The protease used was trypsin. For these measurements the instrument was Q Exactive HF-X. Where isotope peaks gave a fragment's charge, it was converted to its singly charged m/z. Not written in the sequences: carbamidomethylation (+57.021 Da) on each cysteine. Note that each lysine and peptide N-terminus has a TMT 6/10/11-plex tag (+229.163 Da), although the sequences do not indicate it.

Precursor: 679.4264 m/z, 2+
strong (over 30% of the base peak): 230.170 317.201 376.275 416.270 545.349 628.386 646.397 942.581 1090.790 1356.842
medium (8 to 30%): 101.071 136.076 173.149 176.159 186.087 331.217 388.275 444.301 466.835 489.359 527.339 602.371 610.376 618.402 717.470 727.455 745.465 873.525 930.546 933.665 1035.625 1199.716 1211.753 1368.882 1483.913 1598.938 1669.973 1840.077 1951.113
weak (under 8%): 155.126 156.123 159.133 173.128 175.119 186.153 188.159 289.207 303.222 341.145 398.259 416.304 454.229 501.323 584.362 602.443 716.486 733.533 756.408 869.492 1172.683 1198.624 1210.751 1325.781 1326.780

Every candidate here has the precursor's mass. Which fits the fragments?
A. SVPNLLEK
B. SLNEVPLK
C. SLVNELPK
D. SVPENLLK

Best fit: D
Matching the b and y ions to the spectrum gives 5 for A, 4 for B, 2 for C and 9 for D.

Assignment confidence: 99%
Annotated peaks: {"tag ion": 230.170, "a1": 289.207, "b1": 317.201, "y1": 376.275, "a2": 388.275, "b2-H2O": 398.259, "b2": 416.270, "y2": 489.359, "y3": 602.443, "y4": 716.486, "b5": 756.408, "b6": 869.492, "y6": 942.581}